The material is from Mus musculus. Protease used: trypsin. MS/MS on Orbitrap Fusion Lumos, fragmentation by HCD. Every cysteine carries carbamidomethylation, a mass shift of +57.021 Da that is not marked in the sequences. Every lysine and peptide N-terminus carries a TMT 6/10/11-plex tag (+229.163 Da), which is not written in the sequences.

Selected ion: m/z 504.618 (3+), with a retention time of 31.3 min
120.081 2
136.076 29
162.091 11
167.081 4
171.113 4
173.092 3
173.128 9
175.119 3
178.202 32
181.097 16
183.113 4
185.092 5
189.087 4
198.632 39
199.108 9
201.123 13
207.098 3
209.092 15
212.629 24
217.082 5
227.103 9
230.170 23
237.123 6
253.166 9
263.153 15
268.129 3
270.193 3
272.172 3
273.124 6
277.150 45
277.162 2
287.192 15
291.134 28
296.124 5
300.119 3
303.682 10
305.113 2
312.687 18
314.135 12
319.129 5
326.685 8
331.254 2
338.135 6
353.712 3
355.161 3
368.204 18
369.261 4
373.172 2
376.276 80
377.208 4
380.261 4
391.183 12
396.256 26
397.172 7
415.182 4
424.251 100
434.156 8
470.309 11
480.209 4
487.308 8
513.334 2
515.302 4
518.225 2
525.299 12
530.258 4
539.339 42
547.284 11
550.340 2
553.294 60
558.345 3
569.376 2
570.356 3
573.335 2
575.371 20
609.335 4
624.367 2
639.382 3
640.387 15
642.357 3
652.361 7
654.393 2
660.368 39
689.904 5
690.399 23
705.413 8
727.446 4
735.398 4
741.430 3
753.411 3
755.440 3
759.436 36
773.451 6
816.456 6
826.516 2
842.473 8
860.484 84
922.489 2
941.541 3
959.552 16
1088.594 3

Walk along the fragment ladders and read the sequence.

The precursor ion at m/z 504.618 carries charge 3+, so its neutral mass is 1510.832 Da.

y ladder, read from the C-terminal end, beginning with water plus a proton (19.018):
y2 207.098: +188.080 = maybe G + M, or S + T; order not shown
y4 391.183: +184.085 = maybe P + S; order not shown
y5 547.284: +156.101 = R
y6 660.368: +113.084 = L/I
y7 759.436: +99.068 = V
y8 860.484: +101.048 = T
y9 959.552: +99.068 = V
y10 1088.594: +129.042 = E
MH+ exceeds the last y ion by 423.25, corresponding to maybe G + H, after taking off the terminal +229.16; order not shown

b series, N-terminal end first, starting from the mass of a proton (1.007):
b1 287.192: +286.185 = G with the terminal +229.16
b2 424.251: +137.059 = H
b3 553.294: +129.043 = E
b4 652.361: +99.067 = V
b5 753.411: +101.050 = T

What the steps support is GHEVTVLR{184.085}{188.080}; they leave the rest open. L = Leu or Ile.

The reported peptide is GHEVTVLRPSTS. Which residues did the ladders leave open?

184.085: PS, 184.085 by calculation
188.080: TS, 188.080 by calculation
Calculated mass 1510.831 Da; observed 1510.832 Da.

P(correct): 0.99
Peak identities: 207.098: y2; 391.183: y4; 547.284: y5; 660.368: y6; 759.436: y7; 860.484: y8; 959.552: y9; 1088.594: y10; 287.192: b1; 424.251: b2; 212.629: b2^2; 553.294: b3; 277.150: b3^2; 652.361: b4; 326.685: b4^2; 753.411: b5; 377.208: b5^2; 189.087: y2-H2O; 373.172: y4-H2O; 530.258: y5-NH3; 642.357: y6-H2O; 741.430: y7-H2O; 842.473: y8-H2O; 941.541: y9-H2O; 735.398: b5-H2O; 368.204: b5-H2O^2; 396.256: a2; 525.299: a3; 624.367: a4; 167.081: internal PS-H2O; 173.128: internal VT-CO; 183.113: internal VT-H2O; 185.092: internal PS; 201.123: internal VT; 270.193: internal LR; 369.261: internal VLR; 470.309: internal TVLR; 230.170: tag ion